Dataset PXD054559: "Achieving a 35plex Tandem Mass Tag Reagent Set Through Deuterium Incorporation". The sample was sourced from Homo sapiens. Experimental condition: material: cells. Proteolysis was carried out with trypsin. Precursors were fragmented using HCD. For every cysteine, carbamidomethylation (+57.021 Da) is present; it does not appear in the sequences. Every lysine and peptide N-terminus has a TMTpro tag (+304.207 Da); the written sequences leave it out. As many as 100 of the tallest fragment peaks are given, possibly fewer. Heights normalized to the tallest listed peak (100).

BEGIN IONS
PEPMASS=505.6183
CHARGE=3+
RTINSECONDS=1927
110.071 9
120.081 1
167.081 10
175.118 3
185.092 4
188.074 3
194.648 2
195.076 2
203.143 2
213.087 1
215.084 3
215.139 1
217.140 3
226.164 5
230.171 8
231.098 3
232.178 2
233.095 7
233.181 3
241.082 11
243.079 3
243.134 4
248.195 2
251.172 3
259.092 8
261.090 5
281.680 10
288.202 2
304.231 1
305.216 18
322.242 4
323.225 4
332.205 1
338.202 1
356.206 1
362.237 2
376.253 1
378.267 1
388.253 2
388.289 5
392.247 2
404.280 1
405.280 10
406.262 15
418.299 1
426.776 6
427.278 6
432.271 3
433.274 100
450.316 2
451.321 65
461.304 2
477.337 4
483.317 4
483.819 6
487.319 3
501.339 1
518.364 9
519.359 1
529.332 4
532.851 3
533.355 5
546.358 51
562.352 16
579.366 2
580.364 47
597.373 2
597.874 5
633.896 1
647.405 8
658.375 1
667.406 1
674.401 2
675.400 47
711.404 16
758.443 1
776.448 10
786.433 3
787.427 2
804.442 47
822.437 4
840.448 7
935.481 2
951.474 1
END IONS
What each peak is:
  215.139 internal IE-28
  226.164 y1^2
  231.098 internal EE-28
  233.095 internal EM-28
  241.082 internal EE-18
  243.079 internal EM-18
  243.134 internal IE
  259.092 internal EE
  261.090 internal EM
  281.680 y2-18^2
  305.216 whole tag
  356.206 y3^2
  405.280 a1
  433.274 b1
  451.321 y1
  518.364 a2
  529.332 b2-17
  546.358 b2
  562.352 y2-18
  580.364 y2
  647.405 a3
  658.375 b3-17
  675.400 b3
  711.404 y3
  776.448 a4
  786.433 b4-18
  804.442 b4
  822.437 y4-18
  840.448 y4
  935.481 b5
  951.474 y5-18
Possible identities:
1. QIEEMEK, probability 0.98
Modified residues: only the fixed ones
Elemental formula: C53[13C]14H113N11[15N]4O21S
Explained intensity: 76%
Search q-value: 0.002
Taxon: Homo sapiens
Neutral mass: 1513.833 Da
Stretches of unproven order: none